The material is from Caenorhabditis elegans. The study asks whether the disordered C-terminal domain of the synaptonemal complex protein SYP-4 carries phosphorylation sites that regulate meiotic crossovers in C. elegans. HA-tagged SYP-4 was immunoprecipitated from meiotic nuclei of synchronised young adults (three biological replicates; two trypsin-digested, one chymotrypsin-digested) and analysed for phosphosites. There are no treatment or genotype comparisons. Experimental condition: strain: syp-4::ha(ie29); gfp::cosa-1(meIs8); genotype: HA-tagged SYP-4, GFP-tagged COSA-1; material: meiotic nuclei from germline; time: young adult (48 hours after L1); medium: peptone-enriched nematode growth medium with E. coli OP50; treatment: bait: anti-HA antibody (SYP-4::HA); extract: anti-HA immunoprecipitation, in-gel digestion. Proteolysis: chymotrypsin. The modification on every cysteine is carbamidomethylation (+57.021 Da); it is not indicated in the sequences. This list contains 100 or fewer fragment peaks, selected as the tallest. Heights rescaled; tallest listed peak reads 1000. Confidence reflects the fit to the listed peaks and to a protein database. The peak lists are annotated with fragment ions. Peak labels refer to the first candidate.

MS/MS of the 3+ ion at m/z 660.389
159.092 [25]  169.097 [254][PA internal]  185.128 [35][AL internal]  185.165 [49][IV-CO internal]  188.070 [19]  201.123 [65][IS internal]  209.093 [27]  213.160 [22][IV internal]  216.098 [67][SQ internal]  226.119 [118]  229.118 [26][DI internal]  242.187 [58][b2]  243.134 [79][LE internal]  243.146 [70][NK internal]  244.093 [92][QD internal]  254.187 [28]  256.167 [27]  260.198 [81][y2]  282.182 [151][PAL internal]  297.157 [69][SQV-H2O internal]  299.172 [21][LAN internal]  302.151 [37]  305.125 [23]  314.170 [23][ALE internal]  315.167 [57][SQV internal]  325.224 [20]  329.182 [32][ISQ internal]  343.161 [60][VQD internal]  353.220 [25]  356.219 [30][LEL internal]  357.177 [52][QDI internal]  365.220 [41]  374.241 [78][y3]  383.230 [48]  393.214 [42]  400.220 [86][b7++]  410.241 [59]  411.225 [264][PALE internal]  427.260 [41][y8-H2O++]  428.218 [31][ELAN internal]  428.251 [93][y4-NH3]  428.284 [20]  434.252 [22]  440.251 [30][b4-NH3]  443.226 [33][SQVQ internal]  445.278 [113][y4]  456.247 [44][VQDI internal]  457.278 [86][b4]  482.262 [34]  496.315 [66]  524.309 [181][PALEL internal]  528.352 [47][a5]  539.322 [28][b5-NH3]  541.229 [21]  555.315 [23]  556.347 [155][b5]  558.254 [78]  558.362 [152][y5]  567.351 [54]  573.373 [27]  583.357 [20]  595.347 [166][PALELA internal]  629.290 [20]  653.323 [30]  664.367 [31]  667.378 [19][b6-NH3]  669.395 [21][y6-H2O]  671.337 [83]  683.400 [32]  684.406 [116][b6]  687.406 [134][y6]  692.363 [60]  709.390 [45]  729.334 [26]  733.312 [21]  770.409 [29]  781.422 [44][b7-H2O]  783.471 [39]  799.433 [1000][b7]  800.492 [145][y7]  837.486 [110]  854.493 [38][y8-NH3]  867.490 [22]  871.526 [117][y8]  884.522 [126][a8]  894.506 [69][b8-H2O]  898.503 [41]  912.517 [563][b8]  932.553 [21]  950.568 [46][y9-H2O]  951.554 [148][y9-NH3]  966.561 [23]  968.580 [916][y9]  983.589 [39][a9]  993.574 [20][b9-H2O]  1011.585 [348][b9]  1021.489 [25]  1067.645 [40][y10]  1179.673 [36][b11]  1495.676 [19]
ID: KISQVQDIVPALELANKL - 99%
Formula: C89H155N23O27 | Calculated mass: 1978.1463 Da | Intensity explained: 82% | Bond coverage: 14 of 17 | Peptide ends: one end was not made by the enzyme | Order not shown by the fragments: K1-I2, S3-Q4, K17-L18